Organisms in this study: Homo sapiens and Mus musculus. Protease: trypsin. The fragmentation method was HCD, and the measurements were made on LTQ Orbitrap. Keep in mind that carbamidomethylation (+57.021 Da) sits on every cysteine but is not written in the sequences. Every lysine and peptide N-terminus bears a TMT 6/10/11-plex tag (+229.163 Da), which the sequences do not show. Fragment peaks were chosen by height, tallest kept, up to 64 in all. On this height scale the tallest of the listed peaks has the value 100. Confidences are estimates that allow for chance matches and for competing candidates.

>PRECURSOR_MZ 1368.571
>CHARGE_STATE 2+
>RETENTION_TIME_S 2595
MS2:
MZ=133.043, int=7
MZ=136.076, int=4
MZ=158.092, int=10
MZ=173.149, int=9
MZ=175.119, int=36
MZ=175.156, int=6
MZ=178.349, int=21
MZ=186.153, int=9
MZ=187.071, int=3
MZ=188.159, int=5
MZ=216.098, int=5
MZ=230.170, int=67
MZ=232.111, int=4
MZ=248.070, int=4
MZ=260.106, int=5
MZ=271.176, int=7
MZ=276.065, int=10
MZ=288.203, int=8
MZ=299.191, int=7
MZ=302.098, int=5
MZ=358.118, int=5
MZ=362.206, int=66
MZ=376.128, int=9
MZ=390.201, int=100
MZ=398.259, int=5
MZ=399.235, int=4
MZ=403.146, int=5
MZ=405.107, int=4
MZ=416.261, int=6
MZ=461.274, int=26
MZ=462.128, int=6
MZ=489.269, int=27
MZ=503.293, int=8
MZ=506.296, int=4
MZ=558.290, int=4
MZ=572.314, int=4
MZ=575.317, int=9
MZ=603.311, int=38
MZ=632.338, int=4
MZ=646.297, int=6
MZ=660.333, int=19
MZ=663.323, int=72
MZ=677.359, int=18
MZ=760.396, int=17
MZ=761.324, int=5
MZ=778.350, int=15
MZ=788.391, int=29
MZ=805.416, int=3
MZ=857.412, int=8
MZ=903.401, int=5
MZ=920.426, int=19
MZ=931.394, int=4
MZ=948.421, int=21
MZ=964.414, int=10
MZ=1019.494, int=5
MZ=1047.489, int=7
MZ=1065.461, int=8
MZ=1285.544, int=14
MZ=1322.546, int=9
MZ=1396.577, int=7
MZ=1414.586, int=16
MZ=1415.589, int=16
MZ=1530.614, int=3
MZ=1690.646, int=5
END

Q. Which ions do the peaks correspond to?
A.
| m/z | ion |
|---|---|
| 175.119 | y1 +R |
| 288.203 | y2 +L |
| 416.261 | y3 +Q |
| 503.293 | y4 +S |
| 663.323 | y5 +C |
| 778.350 | y6 +D |
| 964.414 | y8 +GE |
| 1065.461 | y9 +T |
| 1285.544 | y11 +GY |
| 1414.586 | y12 +E |
| 390.201 | b1 +C |
| 489.269 | b2 +V |
| 603.311 | b3 +N |
| 660.333 | b4 +G |
| 788.391 | b5 +Q |
| 948.421 | b6 +C |
| 1047.489 | b7 +V |
| 1322.546 | b9 +CD |
| 158.092 | y1-NH3 |
| 271.176 | y2-NH3 |
| 399.235 | y3-NH3 |
| 646.297 | y5-NH3 |
| 761.324 | y6-NH3 |
| 1396.577 | y12-H2O |
| 931.394 | b6-NH3 |
| 362.206 | a1 |
| 461.274 | a2 |
| 575.317 | a3 |
| 632.338 | a4 |
| 760.396 | a5 |
| 920.426 | a6 |
| 1019.494 | a7 |
| 187.071 | internal-EG |
| 216.098 | internal-SQ |
| 232.111 | internal-CV-CO |
| 248.070 | internal-CS |
| 260.106 | internal-CV |
| 276.065 | internal-CD |
| 302.098 | internal-DEG |
| 358.118 | internal-CSQ-H2O |
| 376.128 | internal-CSQ |
| 403.146 | internal-TGED |
| 405.107 | internal-CDE |
| 462.128 | internal-CDEG |
| 133.043 | immonium C(cam) |
| 136.076 | immonium Y |
| 230.170 | cleaved tag |
| 1415.589 | y12+i |

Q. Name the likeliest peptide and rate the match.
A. CVNGQCVCDEGYTGEDCSQLR - confident, 99%

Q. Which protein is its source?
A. Tenascin (TNC, P24821, Homo sapiens), residues 418 to 438.

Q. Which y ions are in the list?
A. y1, y2, y3, y4, y5, y6, y8, y9, y11 and y12.

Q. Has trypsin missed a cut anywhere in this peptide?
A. The peptide contains none.